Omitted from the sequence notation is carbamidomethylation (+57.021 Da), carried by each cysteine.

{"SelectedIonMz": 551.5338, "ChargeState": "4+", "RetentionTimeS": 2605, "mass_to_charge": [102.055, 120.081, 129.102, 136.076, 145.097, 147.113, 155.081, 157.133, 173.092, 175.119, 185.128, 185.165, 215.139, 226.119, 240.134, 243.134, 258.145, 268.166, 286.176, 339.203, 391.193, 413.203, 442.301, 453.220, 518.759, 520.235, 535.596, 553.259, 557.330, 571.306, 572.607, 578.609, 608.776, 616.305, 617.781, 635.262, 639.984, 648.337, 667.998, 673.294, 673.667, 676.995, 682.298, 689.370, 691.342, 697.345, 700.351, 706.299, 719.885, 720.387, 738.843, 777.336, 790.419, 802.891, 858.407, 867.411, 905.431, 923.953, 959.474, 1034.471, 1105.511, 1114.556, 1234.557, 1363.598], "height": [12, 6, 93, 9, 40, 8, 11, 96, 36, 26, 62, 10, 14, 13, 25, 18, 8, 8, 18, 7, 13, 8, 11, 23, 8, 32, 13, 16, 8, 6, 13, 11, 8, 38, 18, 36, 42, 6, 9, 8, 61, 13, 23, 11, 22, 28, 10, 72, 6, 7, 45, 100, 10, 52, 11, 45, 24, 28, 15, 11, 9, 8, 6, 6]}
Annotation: immonium E = 102.055, int(AT-CO) = 145.097, int(AT-H2O) = 155.081, a2 = 157.133, int(AT) = 173.092, y1 = 175.119, b2 = 185.128, int(LQ(deam)-CO) = 215.139, int(LQ(deam)) = 243.134, int(Q(deam)K) = 258.145, b3-H2O = 268.166, b3 = 286.176, b4-H2O = 339.203, y3 = 391.193, y8 2+ = 453.220, y4 = 520.235, y14 3+ = 535.596, y10 2+ = 553.259, y15 3+ = 578.609, y11-H2O 2+ = 608.776, y16 3+ = 616.305, y11 2+ = 617.781, y5 = 635.262, y17 3+ = 639.984, y12-H2O 2+ = 673.294, y18 3+ = 673.667, y12 2+ = 682.298, y19 3+ = 697.345, y6 = 706.299, y13 2+ = 738.843, y7 = 777.336, y14 2+ = 802.891, y15-H2O 2+ = 858.407, y15 2+ = 867.411, y8 = 905.431, y16 2+ = 923.953, y17 2+ = 959.474, y9 = 1034.471, y10 = 1105.511, y11 = 1234.557, y12 = 1363.598
Proposed peptide: LATALQ(deam)KLEEAEKAADESER
Confidence: 0.98
Next best: -
Mass error: +2.1 ppm | Precursor neutral mass: 2202.106 Da | Order not shown by the fragments: S18-E19

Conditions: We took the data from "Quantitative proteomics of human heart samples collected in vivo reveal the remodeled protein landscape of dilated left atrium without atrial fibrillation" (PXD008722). The sample was obtained from Homo sapiens. The sample: material: right atrium biopsy; clinical group: mitral valve regurgitation; fraction: 7. The peptides result from digestion with trypsin. Mass spectrometer Q Exactive, fragmentation HCD.